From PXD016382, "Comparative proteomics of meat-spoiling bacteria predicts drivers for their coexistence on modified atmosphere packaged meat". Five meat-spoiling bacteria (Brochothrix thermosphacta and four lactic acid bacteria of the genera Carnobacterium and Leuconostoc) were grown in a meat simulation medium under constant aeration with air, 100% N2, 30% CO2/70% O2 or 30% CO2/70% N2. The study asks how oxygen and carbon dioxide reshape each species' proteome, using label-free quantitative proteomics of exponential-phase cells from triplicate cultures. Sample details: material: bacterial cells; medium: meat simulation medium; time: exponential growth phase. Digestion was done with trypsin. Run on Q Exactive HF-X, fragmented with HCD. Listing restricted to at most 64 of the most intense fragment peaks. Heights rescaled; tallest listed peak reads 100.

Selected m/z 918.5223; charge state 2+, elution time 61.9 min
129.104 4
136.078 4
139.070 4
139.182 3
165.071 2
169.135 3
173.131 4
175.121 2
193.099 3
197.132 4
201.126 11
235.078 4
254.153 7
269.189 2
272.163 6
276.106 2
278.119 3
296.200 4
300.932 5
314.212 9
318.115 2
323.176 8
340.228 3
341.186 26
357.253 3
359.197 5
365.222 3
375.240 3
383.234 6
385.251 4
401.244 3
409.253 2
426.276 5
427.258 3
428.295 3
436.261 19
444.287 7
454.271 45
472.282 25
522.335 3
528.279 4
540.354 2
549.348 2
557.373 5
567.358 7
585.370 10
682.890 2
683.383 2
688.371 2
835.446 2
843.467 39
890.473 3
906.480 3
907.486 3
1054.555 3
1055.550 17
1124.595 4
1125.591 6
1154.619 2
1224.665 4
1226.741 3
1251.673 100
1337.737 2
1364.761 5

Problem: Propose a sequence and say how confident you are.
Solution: SLLSAIPVPDPEIESLR [99%]

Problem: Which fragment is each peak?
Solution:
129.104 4 ?
136.078 4 ?
139.070 4 ?
139.182 3 ?
165.071 2 ?
169.135 3 internal PV-CO
173.131 4 a2
175.121 2 y1
193.099 3 ?
197.132 4 internal PV
201.126 11 b2
235.078 4 ?
254.153 7 internal LSA-H2O
269.189 2 ?
272.163 6 internal LSA
276.106 2 ?
278.119 3 ?
296.200 4 b3-H2O
300.932 5 ?
314.212 9 b3
318.115 2 ?
323.176 8 ?
340.228 3 ?
341.186 26 ?
357.253 3 ?
359.197 5 ?
365.222 3 ?
375.240 3 y3
383.234 6 b4-H2O
385.251 4 internal LLSA
401.244 3 b4
409.253 2 ?
426.276 5 ?
427.258 3 ?
428.295 3 ?
436.261 19 ?
444.287 7 a5
454.271 45 b5-H2O
472.282 25 b5
522.335 3 ?
528.279 4 y9++
540.354 2 ?
549.348 2 ?
557.373 5 a6
567.358 7 b6-H2O
585.370 10 b6
682.890 2 y12++
683.383 2 ?
688.371 2 ?
835.446 2 ?
843.467 39 y7
890.473 3 ?
906.480 3 ?
907.486 3 ?
1054.555 3 ?
1055.550 17 y9
1124.595 4 ?
1125.591 6 ?
1154.619 2 y10
1224.665 4 ?
1226.741 3 ?
1251.673 100 y11
1337.737 2 ?
1364.761 5 y12
Probably co-isolated: M(ox)STYLVAFAFGELQNK (2+), giving 235.078: b2; 688.371: y6; 835.446: y7; 906.480: y8; 1124.595: y10